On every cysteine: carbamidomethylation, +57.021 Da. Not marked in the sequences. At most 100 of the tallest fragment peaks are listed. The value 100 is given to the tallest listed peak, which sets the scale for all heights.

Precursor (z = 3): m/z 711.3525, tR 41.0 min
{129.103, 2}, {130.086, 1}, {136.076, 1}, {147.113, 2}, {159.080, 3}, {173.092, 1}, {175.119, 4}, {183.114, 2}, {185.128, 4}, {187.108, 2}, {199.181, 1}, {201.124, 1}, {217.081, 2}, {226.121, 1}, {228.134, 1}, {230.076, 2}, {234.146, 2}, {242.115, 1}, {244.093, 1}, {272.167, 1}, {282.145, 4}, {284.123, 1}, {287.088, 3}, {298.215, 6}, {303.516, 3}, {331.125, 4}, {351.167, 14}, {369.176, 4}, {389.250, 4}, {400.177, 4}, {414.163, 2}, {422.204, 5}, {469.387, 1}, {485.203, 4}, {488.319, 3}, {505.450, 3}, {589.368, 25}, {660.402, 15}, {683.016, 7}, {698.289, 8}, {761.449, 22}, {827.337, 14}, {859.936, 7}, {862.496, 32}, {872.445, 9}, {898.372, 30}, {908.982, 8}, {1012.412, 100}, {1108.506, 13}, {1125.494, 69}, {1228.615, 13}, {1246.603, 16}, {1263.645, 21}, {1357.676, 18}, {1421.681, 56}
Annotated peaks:
ion	m/z
y1	175.119
y3	389.250
y4	488.319
y5	589.368
y6	660.402
y7	761.449
y8	862.496
y13	1263.645
b3	282.145
b4	369.176
b4-H2O	351.167
b5-H2O	422.204
a2	183.114
internal-VAG	228.134
internal-GDG	230.076
internal-AGD	244.093
internal-TND	331.125
Top hit: [-17.0265]-QVASATNDVAGDGTTTATVLTR
Confidence: good
Not ruled out: -
Formula: C87H146N26O36; Precursor mass error: -1.7 ppm; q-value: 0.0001; Protein's organism: Chlamydomonas reinhardtii; Residues the ladder does not order: Q1-A3, A5-V9, A10-T14, L20-T21
Probable co-eluting peptide: LAILNAECYAER, charge 2, m/z 711.86; its peaks: b2 185.128, y5 698.289, y6 827.337, y7 898.372, y8 1012.412, y9 1125.494

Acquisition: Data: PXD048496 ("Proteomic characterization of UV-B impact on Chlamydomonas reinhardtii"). The sample was sourced from Chlamydomonas reinhardtii. Sample details: material: cells, membrane-enriched pellet; treatment: control (UV-B blocked); time: 16 h; medium: High Salt Medium. Protease used: trypsin. Instrument: Q Exactive HF.